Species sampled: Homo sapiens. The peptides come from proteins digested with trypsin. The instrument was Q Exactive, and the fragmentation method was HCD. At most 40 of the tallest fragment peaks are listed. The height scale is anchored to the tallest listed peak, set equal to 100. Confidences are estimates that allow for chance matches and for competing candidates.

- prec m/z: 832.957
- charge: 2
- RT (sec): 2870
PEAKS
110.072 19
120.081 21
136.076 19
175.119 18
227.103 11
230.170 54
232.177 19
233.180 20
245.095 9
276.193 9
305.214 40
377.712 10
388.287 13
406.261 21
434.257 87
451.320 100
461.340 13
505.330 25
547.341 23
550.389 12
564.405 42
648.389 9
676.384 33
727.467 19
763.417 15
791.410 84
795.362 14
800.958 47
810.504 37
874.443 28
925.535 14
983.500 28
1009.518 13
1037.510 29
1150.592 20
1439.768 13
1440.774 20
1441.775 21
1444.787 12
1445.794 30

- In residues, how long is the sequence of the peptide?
  Its length is 8 residues.

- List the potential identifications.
  * [+304.2071]-ELEDM[+15.9949]YLK[+304.2071] (high, 99%)

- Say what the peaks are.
  y_1 451.320, y_2 564.405, y_3 727.467, b_1 434.257, b_2 547.341, b_3 676.384, b_4 791.410, y_4-64 810.504, y_5-64 925.535, b_5-64 874.443, b_6-64 1037.510, b_7-64 1150.592, a_1 406.261, a_3 648.389, a_4 763.417, precursor-64^2 800.958, immonium Y 136.076, whole tag 305.214

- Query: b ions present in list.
  b1, b2, b3 and b4.